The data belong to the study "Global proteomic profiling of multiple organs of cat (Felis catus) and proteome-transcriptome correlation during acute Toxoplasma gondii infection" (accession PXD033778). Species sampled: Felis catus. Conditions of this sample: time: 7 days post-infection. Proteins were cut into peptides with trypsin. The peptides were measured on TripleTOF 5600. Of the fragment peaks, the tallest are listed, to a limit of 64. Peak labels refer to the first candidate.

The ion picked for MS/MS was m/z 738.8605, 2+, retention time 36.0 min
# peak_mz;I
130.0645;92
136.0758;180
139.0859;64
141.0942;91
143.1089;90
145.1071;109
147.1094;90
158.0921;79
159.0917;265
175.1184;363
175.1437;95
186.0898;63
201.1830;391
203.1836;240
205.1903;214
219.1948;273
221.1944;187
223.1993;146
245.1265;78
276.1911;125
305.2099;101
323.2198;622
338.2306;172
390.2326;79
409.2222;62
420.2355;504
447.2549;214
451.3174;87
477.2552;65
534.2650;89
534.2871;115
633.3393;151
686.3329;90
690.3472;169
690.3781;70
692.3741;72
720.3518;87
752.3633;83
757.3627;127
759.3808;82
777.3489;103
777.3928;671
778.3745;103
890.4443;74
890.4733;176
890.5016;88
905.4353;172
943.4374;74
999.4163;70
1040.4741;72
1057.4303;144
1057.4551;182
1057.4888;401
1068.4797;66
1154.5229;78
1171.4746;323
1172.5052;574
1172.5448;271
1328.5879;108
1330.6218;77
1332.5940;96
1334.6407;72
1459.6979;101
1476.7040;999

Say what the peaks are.
175.1184 y1
409.2222 y3
686.3329 y5
757.3627 y6
943.4374 y7
1057.4888 y8
420.2355 b1
534.2871 b2
720.3518 b3
905.4353 b5
158.0921 y1-NH3
245.1265 y2-NH3
1040.4741 y8-NH3
692.3741 a3
136.0758 imm. Y
159.0917 imm. W
305.2099 whole tag

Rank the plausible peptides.
(itraq8)-DNWANYFSR 0.99

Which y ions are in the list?
y1, y3, y5, y6, y7 and y8.

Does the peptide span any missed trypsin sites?
No missed cleavages.